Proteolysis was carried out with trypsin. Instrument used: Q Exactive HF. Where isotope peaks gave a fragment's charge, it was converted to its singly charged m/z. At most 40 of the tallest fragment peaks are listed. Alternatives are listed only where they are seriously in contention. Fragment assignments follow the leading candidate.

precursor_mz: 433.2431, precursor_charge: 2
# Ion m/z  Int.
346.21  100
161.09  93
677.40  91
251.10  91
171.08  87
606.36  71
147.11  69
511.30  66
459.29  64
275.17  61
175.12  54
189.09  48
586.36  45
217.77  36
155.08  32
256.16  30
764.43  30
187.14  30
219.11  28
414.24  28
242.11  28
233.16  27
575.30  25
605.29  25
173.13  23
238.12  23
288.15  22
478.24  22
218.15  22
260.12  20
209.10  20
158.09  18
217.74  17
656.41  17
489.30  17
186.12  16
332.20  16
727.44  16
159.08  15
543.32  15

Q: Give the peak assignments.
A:
  147.11 y1
  159.08 SA internal
  161.09 a2
  171.08 b2-H2O
  189.09 b2
  218.15 y2
  219.11 AF internal
  242.11 b3-H2O
  260.12 b3
  275.17 y3
  332.20 AFI internal
  346.21 y4
  459.29 y5
  606.36 y6
  677.40 y7
  764.43 y8

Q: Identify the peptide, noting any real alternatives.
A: TSAFIAGAK
Reliability: 0.99

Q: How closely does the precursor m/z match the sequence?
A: Compared with the calculated m/z (433.2425), the error amounts to +1.3 ppm.

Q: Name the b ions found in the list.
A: b2 and b3.

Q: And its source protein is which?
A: Activating signal cointegrator 1 complex subunit 3 (ASCC3, Q8N3C0), residues 415 to 423.

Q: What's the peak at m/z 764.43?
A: The peak at m/z 764.43 is the ion y8, which here means the last 8 residues (SAFIAGAK), charge 1+.